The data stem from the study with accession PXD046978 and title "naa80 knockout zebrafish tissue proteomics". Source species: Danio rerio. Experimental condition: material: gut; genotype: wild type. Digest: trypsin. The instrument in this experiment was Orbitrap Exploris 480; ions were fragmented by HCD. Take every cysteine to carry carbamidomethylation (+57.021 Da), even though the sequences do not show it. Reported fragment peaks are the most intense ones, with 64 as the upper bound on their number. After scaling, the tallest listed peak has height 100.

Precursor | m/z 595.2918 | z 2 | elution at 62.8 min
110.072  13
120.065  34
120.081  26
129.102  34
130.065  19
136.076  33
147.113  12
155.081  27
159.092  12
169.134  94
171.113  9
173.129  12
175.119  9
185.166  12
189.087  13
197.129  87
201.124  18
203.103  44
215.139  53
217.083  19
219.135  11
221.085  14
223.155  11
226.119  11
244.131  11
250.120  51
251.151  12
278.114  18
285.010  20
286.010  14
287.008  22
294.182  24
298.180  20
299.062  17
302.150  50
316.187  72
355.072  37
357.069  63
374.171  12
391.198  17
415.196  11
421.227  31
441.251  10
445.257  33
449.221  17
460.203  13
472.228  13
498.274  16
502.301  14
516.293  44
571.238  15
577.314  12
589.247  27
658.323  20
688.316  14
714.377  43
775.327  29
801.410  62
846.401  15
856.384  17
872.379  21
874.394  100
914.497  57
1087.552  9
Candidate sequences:
#1 SEDKEWVPVT | almost certain, 99%
Mods: none
Calculated mass: 1188.5663 Da
Error: +2.3 ppm
Bonds covered: 7 of 9
From protein: Small ribosomal subunit protein uS5 (rps2, Q6NWC3)
Protein positions: 41-50
Species: Danio rerio
Specificity: one end was not made by the enzyme
Order not shown by the fragments: S1-E2, D3-K4
Fragment assignments: y1 at 120.07; y2 at 219.14; y3 at 316.19; b2 at 217.08; b4 at 460.20; b5 at 589.25; b6 at 775.33; b7 at 874.39; y2-H2O at 201.12; y3-H2O at 298.18; y7-NH3 2+ at 421.23; b5-H2O at 571.24; b7-H2O at 856.38; a2 at 189.09; a7 at 846.40; internal EWV at 415.20; immonium W at 159.09